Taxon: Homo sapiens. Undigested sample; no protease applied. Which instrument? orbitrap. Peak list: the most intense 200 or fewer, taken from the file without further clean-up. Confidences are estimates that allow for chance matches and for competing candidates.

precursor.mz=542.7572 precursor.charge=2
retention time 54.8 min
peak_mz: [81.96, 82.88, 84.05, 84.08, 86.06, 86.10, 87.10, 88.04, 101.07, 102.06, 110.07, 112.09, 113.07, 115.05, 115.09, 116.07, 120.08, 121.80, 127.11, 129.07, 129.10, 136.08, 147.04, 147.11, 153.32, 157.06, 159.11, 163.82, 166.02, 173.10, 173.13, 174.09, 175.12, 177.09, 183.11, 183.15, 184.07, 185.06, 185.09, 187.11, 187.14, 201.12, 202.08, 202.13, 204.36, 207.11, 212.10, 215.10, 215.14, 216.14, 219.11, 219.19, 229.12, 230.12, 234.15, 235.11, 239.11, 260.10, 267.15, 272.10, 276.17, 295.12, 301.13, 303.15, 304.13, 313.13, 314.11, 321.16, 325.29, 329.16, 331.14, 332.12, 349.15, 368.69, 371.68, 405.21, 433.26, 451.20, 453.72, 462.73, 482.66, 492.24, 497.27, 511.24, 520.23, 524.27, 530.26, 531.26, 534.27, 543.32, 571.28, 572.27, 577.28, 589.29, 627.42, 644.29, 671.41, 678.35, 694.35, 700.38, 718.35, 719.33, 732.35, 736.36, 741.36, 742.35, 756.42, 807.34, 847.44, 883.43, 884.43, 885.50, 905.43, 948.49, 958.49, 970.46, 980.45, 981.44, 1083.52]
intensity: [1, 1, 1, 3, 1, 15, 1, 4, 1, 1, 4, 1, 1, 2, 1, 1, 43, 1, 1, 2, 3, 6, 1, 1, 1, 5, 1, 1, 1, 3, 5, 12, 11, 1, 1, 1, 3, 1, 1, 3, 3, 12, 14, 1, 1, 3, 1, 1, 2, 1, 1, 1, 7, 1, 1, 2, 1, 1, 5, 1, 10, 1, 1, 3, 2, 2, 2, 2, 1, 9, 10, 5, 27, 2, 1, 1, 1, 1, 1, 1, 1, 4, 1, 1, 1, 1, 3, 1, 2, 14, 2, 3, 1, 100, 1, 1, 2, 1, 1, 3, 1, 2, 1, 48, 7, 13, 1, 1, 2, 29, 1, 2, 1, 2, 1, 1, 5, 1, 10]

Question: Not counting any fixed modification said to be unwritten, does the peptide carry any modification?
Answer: None.

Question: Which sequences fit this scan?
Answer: {"NSFFPSETR": "99%"}

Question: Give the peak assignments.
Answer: 589.29 is y5, 736.36 is y6, 120.08 is imm(F), 883.43 is y7, 349.15 is b3, 202.08 is b2, 174.09 is a2, 175.12 is y1, 276.17 is y2, 331.14 is b3-H2O, 332.12 is b3-NH3, 492.24 is y4, 572.27 is y5-NH3, 184.07 is b2-H2O, 207.11 is internal-SF-CO, 571.28 is y5-H2O, 368.69 is y6^2, 719.33 is y6-NH3, 321.16 is a3, 235.11 is internal-SF, 185.09 is internal-PS, 970.46 is y8, 84.05 is imm(E-H2O), 102.06 is imm(E), 112.09 is imm(R-NH3), 718.35 is y6-H2O, 405.21 is y3, 884.43 is y7 M+1, 185.06 is b2-NH3

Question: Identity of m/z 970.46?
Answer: That peak, m/z 970.46, is y8: the last 8 residues (SFFPSETR), charge 1+.

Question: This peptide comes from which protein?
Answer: Dual specificity tyrosine-phosphorylation-regulated kinase 4 (DYRK4, Q9NR20), residues 419 to 427.

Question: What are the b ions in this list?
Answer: b2 and b3.

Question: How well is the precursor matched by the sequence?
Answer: The theoretical value, m/z 542.7565, yields a relative error of +1.2 ppm.